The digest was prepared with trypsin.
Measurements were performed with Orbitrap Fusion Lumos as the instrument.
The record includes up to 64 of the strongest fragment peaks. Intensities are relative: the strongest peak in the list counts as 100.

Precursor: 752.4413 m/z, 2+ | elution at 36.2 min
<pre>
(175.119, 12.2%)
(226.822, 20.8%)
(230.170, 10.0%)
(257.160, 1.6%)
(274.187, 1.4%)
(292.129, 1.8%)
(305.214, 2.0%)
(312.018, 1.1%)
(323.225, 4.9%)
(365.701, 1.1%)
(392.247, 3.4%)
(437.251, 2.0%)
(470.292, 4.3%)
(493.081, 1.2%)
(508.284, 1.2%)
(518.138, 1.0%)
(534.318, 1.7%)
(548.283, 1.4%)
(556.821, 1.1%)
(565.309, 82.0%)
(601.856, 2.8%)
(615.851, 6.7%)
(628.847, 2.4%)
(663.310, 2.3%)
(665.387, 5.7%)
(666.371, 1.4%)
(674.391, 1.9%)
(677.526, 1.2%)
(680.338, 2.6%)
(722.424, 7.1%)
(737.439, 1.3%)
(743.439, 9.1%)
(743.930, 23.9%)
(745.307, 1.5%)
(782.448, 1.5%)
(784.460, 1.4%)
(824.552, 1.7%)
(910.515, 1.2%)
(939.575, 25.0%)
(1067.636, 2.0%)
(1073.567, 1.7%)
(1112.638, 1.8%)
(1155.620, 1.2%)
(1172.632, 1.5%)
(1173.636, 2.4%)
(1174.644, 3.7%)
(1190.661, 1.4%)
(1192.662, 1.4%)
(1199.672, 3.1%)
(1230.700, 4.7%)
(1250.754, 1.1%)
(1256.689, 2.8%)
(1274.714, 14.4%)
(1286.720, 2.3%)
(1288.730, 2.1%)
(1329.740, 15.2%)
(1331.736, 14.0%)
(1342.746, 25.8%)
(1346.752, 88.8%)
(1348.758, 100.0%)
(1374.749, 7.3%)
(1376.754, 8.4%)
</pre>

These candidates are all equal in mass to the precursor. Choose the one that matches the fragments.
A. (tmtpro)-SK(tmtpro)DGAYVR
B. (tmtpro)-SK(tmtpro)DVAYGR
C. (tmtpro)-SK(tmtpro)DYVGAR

Answer: A ((tmtpro)-SK(tmtpro)DGAYVR).

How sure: confident, 99%
Interpreted peaks: 175.12 (y1) | 274.19 (y2) | 437.25 (y3) | 508.28 (y4) | 565.31 (y5) | 680.34 (y6) | 1112.64 (y7) | 556.82 (y7++) | 392.25 (b1) | 824.55 (b2) | 939.58 (b3) | 1067.64 (b5) | 534.32 (b5++) | 1230.70 (b6) | 615.85 (b6++) | 665.39 (b7++) | 257.16 (y2-NH3) | 548.28 (y5-NH3) | 663.31 (y6-NH3) | 743.44 (prec-H2O++) | 743.93 (prec-NH3++) | 292.13 (int GAY) | 305.21 (cleaved tag)